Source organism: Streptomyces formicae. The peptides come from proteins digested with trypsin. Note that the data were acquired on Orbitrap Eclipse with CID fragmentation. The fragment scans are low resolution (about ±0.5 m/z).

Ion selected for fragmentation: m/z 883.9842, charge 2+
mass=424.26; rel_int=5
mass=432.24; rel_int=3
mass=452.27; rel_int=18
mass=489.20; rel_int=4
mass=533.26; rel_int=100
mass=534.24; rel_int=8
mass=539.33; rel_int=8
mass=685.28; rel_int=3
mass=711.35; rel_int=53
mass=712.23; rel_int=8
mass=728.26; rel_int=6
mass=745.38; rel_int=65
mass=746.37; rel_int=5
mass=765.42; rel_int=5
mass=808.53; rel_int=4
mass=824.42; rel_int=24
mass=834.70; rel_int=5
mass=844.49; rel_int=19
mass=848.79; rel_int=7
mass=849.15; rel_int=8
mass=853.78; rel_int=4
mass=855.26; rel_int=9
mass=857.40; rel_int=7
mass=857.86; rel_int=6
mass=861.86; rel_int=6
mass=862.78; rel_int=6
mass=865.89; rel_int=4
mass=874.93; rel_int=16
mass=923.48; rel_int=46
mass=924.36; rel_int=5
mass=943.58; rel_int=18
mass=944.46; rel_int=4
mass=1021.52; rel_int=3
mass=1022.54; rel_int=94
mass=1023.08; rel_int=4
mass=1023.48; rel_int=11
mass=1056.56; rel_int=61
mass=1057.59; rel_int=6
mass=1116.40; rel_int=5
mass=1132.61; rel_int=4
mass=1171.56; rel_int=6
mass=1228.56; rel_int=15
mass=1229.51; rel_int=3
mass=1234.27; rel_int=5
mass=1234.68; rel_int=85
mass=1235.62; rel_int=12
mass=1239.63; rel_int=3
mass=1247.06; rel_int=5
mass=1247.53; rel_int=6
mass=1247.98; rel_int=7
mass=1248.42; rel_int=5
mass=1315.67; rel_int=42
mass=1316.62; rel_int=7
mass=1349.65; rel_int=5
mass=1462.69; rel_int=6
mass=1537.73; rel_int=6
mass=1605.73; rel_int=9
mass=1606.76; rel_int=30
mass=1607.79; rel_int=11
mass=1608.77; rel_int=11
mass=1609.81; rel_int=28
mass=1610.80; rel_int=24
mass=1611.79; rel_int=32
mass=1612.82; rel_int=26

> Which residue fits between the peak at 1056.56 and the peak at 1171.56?
Observed difference: 115.00. Matching residue: aspartate (D). Residue mass: 115.03.

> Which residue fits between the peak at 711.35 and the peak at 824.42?
The distance between the peaks is 113.07, which fits the residue mass of leucine or isoleucine (L/I), 113.08.

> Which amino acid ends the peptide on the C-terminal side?
R, that is, arginine.

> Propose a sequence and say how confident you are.
#1 (tmtpro)-FSGDIVVPDTGSLR, probability 0.99

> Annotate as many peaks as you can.
533.26 [y5]; 1022.54 [b7]; 1234.68 [b9]; 745.38 [y7]; 1056.56 [y10]; 711.35 [b4]; 923.48 [b6]; 1315.67 [y13]; 824.42 [b5]; 844.49 [y8]; 452.27 [b1]; 943.58 [y9]; 874.93 [precursor-H2O 2+]; 1228.56 [y12]; 1235.62 [b9 M+1]; 539.33 [b2]; 534.24 [y5 M+1]; 712.23 [b4 M+1]; 1316.62 [y13 M+1]; 1057.59 [y10 M+1]; 728.26 [y7-NH3]; 1171.56 [y11]; 1462.69 [b12-NH3]; 424.26 [a1]; 924.36 [b6 M+1]; 746.37 [y7 M+1]; 944.46 [y9 M+1]; 1229.51 [y12 M+1]; 432.24 [y4]

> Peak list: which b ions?
b1, b2, b4, b5, b6, b7 and b9.

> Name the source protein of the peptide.
Transcriptional regulator, TetR family (KY5_7727c, A0A291QMU0), residues 77 to 90.